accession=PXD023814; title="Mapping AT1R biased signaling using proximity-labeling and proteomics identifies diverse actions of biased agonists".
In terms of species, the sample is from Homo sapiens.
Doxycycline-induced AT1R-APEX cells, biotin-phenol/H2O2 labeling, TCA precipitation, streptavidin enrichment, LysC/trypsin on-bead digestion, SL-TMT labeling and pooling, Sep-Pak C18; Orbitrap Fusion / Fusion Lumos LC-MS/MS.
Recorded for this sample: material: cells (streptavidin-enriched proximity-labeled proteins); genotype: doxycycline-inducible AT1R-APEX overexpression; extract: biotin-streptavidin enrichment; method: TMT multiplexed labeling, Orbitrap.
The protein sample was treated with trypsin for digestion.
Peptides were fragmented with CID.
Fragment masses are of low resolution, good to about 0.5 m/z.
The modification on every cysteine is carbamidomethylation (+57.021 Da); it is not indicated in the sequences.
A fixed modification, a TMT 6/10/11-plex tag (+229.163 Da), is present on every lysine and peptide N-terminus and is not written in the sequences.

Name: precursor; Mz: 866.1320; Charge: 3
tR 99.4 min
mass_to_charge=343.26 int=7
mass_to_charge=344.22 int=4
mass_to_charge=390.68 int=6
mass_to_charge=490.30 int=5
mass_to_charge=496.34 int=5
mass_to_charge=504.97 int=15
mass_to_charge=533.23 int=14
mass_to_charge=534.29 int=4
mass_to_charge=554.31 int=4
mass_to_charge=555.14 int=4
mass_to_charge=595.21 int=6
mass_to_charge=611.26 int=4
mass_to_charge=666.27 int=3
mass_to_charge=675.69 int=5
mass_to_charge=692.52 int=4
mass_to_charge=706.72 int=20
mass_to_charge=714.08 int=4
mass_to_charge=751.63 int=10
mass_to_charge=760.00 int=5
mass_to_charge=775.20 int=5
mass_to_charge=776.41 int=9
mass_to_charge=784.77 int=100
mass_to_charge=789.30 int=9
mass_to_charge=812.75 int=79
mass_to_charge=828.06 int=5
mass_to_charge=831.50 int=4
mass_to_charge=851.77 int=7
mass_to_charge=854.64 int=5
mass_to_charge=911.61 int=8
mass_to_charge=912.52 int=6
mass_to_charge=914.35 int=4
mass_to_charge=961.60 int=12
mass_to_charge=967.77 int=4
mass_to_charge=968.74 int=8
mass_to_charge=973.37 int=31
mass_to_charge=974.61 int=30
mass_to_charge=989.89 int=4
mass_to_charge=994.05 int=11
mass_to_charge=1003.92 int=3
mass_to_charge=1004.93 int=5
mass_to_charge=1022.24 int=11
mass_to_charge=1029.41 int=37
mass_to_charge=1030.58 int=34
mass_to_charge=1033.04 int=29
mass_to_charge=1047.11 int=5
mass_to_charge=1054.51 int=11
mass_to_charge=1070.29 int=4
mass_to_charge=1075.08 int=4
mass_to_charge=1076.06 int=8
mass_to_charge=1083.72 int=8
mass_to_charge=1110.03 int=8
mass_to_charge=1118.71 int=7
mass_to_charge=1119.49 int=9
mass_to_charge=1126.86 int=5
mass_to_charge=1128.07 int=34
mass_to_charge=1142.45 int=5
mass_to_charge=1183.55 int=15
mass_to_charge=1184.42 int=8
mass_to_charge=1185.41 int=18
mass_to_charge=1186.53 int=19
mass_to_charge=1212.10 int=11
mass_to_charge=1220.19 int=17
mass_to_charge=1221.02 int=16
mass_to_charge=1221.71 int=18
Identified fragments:
  533.23 y4
  973.37 y8
  1185.41 y10
  784.77 y13(2+)
  1054.51 y17(2+)
  343.26 b1
  490.30 b2
  914.35 b5
  1029.41 b6
  1142.45 b7
  706.72 b9(2+)
  812.75 b11(2+)
  911.61 b13(2+)
  1033.04 b15(2+)
  1212.10 b18(2+)
  534.29 y4 isotope
First choice: LFTCYDLLRPDVVLETAWR
Probability: 99%
Competing matches: none in contention
PTMs: only the fixed ones
Formula: C117[13C]4H187N28[15N]O32S
Calculated monoisotopic mass: 2595.3722 Da
From protein: Clathrin heavy chain 1 (CLTC, Q00610)
Protein positions: 1570-1588
Protein's organism: Homo sapiens
Precursor neutral mass: 2595.374 Da
Termini: one end was not made by the enzyme
Order not shown by the fragments: T3-Y5, L8-R9, P10-D11, L14-E15, T16-W18